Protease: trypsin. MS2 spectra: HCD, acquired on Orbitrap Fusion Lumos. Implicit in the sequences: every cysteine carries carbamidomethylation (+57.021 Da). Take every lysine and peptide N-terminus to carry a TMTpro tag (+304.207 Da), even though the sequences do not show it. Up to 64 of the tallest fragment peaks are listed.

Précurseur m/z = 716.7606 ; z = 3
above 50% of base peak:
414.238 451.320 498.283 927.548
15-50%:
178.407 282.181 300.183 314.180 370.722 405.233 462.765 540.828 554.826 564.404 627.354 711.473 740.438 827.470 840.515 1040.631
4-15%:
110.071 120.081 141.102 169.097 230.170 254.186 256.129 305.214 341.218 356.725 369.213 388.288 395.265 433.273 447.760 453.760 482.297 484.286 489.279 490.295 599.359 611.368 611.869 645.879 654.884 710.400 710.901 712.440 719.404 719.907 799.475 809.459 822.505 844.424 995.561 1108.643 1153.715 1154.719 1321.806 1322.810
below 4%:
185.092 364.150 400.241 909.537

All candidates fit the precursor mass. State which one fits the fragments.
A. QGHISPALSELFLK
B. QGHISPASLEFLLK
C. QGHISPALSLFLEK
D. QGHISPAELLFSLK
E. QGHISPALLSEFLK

E; QGHISPALLSEFLK.

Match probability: 99%
Assignments:
110.071,imm H
120.081,imm F
141.102,internal PA-CO
169.097,internal PA
185.092,internal SP
256.129,internal SPA
282.181,internal PAL
305.214,cleaved tag
314.180,b3^2
364.150,internal SEF
369.213,internal ISPA
370.722,b4^2
395.265,internal PALL
405.233,b5-H2O^2
414.238,b5^2
433.273,b1
451.320,y1
453.760,b6-H2O^2
462.765,b6^2
482.297,internal PALLS
489.279,b7-H2O^2
490.295,b2
498.283,b7^2
554.826,b8^2
564.404,y2
599.359,a3
611.368,b9^2
611.869,b9^2 M+1
627.354,b3
645.879,b10-H2O^2
654.884,b10^2
710.400,b11-H2O^2
710.901,b11-H2O^2 M+1
711.473,y3
712.440,a4
719.404,b11^2
719.907,b11^2 M+1
740.438,b4
799.475,a5
809.459,b5-H2O
822.505,y4-H2O
827.470,b5
840.515,y4
909.537,y5-H2O
927.548,y5
995.561,b7
1040.631,y6
1108.643,b8
1153.715,y7
1154.719,y7 M+1
1321.806,y9
1322.810,y9 M+1